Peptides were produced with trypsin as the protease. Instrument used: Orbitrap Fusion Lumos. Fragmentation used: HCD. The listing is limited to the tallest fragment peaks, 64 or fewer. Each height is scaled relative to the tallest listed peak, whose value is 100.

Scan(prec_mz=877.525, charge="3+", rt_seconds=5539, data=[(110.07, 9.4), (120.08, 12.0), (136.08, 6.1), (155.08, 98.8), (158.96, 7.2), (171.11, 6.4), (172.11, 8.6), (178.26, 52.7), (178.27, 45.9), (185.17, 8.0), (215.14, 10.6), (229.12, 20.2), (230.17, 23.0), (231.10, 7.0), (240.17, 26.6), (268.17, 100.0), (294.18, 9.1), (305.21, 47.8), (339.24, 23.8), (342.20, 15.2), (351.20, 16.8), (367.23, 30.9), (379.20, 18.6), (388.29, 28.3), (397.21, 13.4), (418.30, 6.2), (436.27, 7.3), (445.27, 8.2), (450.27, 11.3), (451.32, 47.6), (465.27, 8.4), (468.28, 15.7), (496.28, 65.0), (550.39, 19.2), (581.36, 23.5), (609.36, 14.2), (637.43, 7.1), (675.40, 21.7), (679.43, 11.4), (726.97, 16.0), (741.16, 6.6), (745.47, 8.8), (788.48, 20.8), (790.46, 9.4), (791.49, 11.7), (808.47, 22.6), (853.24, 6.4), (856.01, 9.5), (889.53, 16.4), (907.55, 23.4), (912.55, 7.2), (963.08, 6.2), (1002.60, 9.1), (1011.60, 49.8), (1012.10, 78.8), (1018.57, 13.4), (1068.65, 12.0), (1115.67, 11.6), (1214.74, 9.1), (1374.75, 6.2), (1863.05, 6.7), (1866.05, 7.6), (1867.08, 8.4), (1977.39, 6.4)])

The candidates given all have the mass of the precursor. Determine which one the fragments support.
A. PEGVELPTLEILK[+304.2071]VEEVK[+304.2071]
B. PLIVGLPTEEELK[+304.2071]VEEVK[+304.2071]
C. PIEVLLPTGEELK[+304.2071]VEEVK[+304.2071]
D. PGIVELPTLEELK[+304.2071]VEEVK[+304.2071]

The answer is D.

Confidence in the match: confident
Interpreted peaks: 155.08 -> b2, 171.11 -> internal GI, 215.14 -> internal TL, 229.12 -> internal VE, 240.17 -> a3, 268.17 -> b3, 305.21 -> tag ion, 339.24 -> a4, 342.20 -> internal IVE, 367.23 -> b4, 445.27 -> y5-18(2+), 451.32 -> y1, 468.28 -> a5, 496.28 -> b5, 550.39 -> y2, 581.36 -> a6, 609.36 -> b6, 679.43 -> y3, 726.97 -> y7(2+), 790.46 -> y4-18, 791.49 -> y8(2+), 808.47 -> y4, 856.01 -> y9(2+), 889.53 -> y5-18, 907.55 -> y5, 912.55 -> y10(2+), 963.08 -> y11(2+), 1002.60 -> y12-18(2+), 1011.60 -> y12(2+), 1012.10 -> y12(2+) isotope